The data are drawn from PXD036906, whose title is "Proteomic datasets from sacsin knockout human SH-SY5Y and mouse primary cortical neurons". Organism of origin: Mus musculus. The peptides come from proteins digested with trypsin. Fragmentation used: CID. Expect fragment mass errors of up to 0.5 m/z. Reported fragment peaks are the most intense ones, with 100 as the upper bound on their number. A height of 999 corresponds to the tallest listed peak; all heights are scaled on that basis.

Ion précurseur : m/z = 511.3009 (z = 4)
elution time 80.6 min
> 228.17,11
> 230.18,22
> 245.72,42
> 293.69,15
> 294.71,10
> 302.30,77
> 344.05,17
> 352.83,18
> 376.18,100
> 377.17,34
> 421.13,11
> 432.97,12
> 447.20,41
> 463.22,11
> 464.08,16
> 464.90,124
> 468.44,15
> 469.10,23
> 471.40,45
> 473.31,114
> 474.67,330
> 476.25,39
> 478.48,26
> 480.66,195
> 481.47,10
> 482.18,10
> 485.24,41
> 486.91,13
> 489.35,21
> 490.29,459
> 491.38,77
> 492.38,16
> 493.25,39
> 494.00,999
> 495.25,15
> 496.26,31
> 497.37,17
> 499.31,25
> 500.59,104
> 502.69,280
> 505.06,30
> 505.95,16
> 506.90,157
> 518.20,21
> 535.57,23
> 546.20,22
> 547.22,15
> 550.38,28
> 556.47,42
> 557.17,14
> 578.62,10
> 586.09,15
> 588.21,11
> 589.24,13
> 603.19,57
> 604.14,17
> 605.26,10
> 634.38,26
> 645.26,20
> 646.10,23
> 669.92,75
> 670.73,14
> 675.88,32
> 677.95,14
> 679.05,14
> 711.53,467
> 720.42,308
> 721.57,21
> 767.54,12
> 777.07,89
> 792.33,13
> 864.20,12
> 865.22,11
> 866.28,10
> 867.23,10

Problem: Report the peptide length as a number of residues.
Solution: It contains 14 residues.

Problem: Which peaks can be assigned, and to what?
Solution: 376.18 is y1, 480.66 is y11^3, 634.38 is b9^2, 473.31 is y2-NH3 or b2-NH3, 490.29 is y2 or b2, 711.53 is b11-H2O^2 or y11-H2O^2, 720.42 is y11^2 or b11^2, 777.07 is y12^2 or b12^2, 506.90 is precursor-H2O^4

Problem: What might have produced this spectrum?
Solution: (tmt)-FLITHNPTNATLNK(tmt)
Confidence: 0.99

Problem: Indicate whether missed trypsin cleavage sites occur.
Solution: No, none.

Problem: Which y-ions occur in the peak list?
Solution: y1 and y11.